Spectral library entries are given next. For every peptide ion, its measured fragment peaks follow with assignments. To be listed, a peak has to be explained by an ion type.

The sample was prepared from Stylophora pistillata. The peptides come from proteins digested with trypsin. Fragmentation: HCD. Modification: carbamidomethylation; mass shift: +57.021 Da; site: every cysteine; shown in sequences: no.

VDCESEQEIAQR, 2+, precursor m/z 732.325
{960.4743, 100} = y8;
{374.2140, 63} = y3;
{744.3997, 41} = y6;
{1089.5167, 40} = y9;
{873.4421, 38} = y7;
{487.2978, 29} = y4;
{133.0429, 25} = Imm-C(cam);
{175.1186, 24} = y1;
{290.0797, 23} = internal CE;
{303.1771, 20} = y2;
{375.1331, 20} = b3;
{1249.5454, 19} = y10;
{276.0641, 15} = internal DC;
{215.1024, 15} = b2;
{1364.5708, 11} = y11;
{262.0849, 11} = internal CE-CO;
{405.1070, 10} = internal DCE;
{1071.5066, 10} = y9-H2O;
{943.4467, 10} = y8-NH3;
{377.1103, 9} = internal CES;
{187.1074, 9} = a2;
{942.4646, 9} = y8-H2O;
{727.3716, 8} = y6-NH3;
{504.1749, 7} = b4;
{625.2767, 6} = y10 2+;
{855.4259, 6} = y7-H2O
Certainty: 99%

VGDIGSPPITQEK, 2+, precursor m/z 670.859
{812.4491, 100} = y7;
{956.5027, 67} = y9;
{272.1236, 62} = b3;
{899.4764, 22} = y8;
{129.1022, 16} = a2;
{715.4003, 15} = y6;
{505.2611, 12} = y4;
{406.7301, 10} = y7 2+;
{187.1433, 9} = internal IT-CO;
{938.4942, 9} = y9-H2O;
{157.0968, 7} = b2;
{1069.5834, 7} = y10;
{147.1127, 7} = y1;
{215.1387, 7} = internal IT;
{511.2518, 6} = b6-H2O;
{258.1454, 6} = y2-H2O;
{794.4349, 6} = y7-H2O;
{1241.6234, 6} = y12;
{666.3439, 5} = internal PPITQE
Certainty: 99%

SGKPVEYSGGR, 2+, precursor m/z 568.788
{864.4203, 100} = y8;
{186.1235, 12} = internal GK;
{668.2995, 11} = y6;
{432.7138, 9} = y8 2+;
{539.2571, 8} = y5;
{767.3676, 7} = y7;
{273.1552, 6} = b3;
{496.7606, 5} = y9 2+;
{169.1332, 4} = internal PV-CO;
{197.1282, 3} = internal PV;
{376.1939, 3} = y4;
{326.1704, 2} = internal PVE;
{847.3954, 2} = y8-NH3;
{255.1451, 2} = b3-H2O;
{370.2080, 2} = b4;
{846.4108, 2} = y8-H2O;
{469.2773, 1} = b5;
{175.1194, 1} = y1;
{488.2498, 1} = y9-NH3 2+
Certainty: 99%

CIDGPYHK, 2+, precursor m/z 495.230
{246.1270, 100} = a2;
{716.3354, 51} = y6;
{601.3079, 41} = y5;
{129.1024, 31} = y1-H2O;
{147.1131, 18} = y1;
{133.0432, 17} = a1;
{130.0866, 16} = y1-NH3;
{284.1718, 16} = y2;
{266.1616, 10} = y2-H2O;
{274.1224, 10} = b2;
{698.3248, 8} = y6-H2O;
{829.4204, 7} = y7;
{455.2033, 6} = internal GPYH;
{389.1497, 6} = b3;
{544.2875, 5} = y4;
{486.7187, 4} = p-NH3 2+
Certainty: 99%

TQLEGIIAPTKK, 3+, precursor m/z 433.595
{129.1024, 100} = y1-H2O;
{473.3089, 54} = y4;
{147.1130, 38} = y1;
{544.3477, 35} = y5;
{657.4319, 24} = y6;
{130.0866, 22} = y1-NH3;
{230.1134, 19} = b2;
{300.1555, 15} = internal LEG;
{827.5347, 14} = y8;
{642.3478, 14} = b6;
{275.2074, 13} = y2;
{327.2031, 12} = internal PTK;
{237.1575, 12} = y4 2+;
{624.3353, 10} = b6-H2O;
{529.2646, 10} = b5
Certainty: 99%